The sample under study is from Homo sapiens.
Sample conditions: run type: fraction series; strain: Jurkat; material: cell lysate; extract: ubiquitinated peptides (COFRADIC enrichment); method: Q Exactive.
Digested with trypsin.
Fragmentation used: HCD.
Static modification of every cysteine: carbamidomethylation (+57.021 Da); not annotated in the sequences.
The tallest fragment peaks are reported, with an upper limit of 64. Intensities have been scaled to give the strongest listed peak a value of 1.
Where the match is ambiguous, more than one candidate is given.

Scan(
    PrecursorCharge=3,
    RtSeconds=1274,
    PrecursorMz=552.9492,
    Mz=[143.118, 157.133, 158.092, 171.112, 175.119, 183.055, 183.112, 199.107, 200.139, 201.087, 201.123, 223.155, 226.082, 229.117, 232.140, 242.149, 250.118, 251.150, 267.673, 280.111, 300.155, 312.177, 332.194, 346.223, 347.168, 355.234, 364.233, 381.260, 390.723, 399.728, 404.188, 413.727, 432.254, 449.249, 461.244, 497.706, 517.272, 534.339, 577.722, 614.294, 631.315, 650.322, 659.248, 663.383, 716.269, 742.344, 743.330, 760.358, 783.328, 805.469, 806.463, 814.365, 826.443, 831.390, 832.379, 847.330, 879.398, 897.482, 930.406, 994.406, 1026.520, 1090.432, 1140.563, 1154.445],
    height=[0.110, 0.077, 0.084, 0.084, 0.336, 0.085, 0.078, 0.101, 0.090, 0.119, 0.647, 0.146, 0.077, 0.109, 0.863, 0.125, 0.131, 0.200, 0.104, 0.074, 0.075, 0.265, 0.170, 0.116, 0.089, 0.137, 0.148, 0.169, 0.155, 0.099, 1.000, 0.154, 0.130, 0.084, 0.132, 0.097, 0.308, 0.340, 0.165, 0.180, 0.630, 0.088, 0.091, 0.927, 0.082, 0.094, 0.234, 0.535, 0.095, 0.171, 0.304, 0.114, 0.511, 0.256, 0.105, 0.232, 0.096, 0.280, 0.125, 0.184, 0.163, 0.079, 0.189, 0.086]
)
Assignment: HIIK(ac)EYAENIGDGR - confident
Molecular formula: C72H113N21O24
Calculated monoisotopic mass: 1655.8267 Da
Intensity explained: 65%
Backbone bonds with an ion: 12 of 13
Source protein: Beta-catenin-like protein 1 (CTNNBL1, Q8WYA6)
Residues: 531-544
Observed mass: 1655.826 Da
Order taken from the database: H1-I2
Peak identities: {"404.188": "y4", "663.383": "b5", "232.140": "y2", "631.315": "y6", "760.358": "y7", "826.443": "b6", "534.339": "b4", "175.119": "y1", "517.272": "y5", "897.482": "b7", "831.390": "y8", "743.330": "y7-17", "251.150": "b2", "1140.563": "b9", "614.294": "y6-17", "332.194": "b5^2+", "1026.520": "b8", "413.727": "b6^2+", "364.233": "b3", "223.155": "a2", "201.087": "int. AE", "346.223": "b3-18", "814.365": "y8-17", "143.118": "imm. K(ac)", "267.673": "b4^2+", "742.344": "y7-18", "347.168": "y3", "449.249": "b7^2+", "171.112": "int. IG", "158.092": "y1-17", "300.155": "int. K(ac)E"}